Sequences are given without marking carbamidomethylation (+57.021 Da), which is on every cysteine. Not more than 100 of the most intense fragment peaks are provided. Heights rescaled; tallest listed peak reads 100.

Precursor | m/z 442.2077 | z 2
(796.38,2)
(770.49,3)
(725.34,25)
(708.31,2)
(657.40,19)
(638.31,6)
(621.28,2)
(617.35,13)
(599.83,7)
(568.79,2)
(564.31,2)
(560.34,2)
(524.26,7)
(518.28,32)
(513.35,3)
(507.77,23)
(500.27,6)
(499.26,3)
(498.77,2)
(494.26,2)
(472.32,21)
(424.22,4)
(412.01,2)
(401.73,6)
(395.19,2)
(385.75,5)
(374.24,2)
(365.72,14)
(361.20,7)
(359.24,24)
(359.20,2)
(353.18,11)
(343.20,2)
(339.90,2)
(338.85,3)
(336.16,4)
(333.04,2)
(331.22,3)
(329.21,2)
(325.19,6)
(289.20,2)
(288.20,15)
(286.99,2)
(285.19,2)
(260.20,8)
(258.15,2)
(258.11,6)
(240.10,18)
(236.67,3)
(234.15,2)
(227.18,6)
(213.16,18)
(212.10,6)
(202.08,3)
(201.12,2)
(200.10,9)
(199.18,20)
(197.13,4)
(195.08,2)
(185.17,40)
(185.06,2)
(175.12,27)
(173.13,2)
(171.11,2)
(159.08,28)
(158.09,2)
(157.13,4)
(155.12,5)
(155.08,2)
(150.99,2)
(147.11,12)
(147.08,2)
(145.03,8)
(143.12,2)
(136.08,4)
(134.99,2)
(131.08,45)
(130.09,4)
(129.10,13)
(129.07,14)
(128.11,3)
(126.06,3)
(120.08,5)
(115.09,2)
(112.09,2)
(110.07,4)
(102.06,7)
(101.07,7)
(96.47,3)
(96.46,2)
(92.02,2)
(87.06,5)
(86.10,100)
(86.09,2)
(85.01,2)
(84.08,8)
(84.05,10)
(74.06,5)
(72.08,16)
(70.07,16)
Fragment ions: 87.06 (N immonium), 112.09 (R-NH3 immonium), 131.08 (a2+), 136.08 (Y immonium), 158.09 (y1-NH3+), 159.08 (b2+), 175.12 (y1+), 361.20 (y2+), 524.26 (y3+), 621.28 (y4-NH3+), 638.31 (y4+), 708.31 (y5-NH3+), 725.34 (y5+), 796.38 (y6+)
Ranking:
1. SASNYWR (confidence 0.99)
Monoisotopic mass: 882.3984 Da
Precursor error: +2.7 ppm
Intensity explained: 19%
Measured neutral mass: 882.401 Da

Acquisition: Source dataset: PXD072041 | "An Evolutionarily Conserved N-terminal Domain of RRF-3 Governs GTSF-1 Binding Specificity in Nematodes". Species listed for the study: Caenorhabditis briggsae and Pristionchus pacificus. Proteins were cut into peptides with trypsin. Instrument: Q Exactive Plus (fragmentation by HCD).